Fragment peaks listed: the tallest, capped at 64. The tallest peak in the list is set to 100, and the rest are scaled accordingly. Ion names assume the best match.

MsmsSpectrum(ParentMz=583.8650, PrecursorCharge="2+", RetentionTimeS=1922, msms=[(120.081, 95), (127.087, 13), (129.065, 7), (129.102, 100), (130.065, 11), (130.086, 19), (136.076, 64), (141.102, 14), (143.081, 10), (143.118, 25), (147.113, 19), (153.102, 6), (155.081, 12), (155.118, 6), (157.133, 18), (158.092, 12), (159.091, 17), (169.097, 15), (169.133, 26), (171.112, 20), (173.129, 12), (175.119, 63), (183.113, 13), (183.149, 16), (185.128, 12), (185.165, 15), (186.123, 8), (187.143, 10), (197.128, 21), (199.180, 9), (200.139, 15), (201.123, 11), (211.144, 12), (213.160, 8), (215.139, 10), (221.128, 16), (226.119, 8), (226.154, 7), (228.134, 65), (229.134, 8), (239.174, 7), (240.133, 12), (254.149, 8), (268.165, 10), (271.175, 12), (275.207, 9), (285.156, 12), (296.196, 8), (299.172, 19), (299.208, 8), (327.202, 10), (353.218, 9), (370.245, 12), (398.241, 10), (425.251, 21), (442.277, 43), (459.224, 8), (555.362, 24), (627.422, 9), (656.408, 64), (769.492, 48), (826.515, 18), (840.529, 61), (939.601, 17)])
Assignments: 228.13 -> b(3), 656.41 -> y(6), 175.12 -> y(1), 840.53 -> y(8), 769.49 -> y(7), 442.28 -> y(4), 555.36 -> y(5), 425.25 -> y(4)-NH3, 939.60 -> y(9), 200.14 -> a(3), 370.25 -> a(5), 158.09 -> y(1)-NH3, 327.20 -> b(4), 268.17 -> internal PVA, 398.24 -> b(5), 299.21 -> a(4)
Sequence: GGIVALTLPVAR
Confidence in the match: confident
Formula: C53H95N15O14
Intensity explained: 37%
Bonds covered: 7 of 11
Neutral mass: 1165.715 Da
Order not fixed by the main ion series: G1-I3, P9-A11

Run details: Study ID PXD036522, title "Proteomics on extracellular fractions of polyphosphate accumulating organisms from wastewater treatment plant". Protease: trypsin. The peptide ions were fragmented by HCD; the mass spectrometer was Q Exactive.